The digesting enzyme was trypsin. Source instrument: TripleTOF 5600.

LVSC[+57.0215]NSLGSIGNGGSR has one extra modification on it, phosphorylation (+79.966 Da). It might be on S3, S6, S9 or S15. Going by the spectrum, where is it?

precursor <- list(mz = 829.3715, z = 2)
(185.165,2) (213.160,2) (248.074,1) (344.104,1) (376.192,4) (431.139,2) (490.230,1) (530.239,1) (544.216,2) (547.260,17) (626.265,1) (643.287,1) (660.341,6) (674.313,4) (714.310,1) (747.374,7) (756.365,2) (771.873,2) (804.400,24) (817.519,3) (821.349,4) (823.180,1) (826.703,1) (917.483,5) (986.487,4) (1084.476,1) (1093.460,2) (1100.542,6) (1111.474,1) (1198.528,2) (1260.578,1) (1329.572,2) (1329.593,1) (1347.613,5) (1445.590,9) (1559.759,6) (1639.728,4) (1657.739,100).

The residue carrying it is S6: LVSC[+57.0215]NS[+79.9663]LGSIGNGGSR. The evidence from y11 at 1084.476 and y12 at 1198.528 fits S6 and not S3. The fragment evidence, y8 at 747.374, y9 at 804.400 and y10 at 917.483, agrees with S6 but not with S9. Judged by y6 at 547.260, y8 at 747.374 and y9 at 804.400, the fit is to S6 and not to S15.

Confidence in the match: 0.99
Peak identities:
376.192  y4
490.230  y5
547.260  y6
660.341  y7
747.374  y8
804.400  y9
917.483  y10
1084.476  y11
1198.528  y12
1445.590  y14
213.160  b2
1111.474  b10
530.239  y6-NH3
986.487  y11-H3PO4
1100.542  y12-H3PO4
1260.578  y13-H3PO4
1347.613  y14-H3PO4
674.313  y14-H3PO4++
643.287  b6-H3PO4
756.365  b7-H3PO4
1093.460  b10-H2O
185.165  a2
1657.739  precursor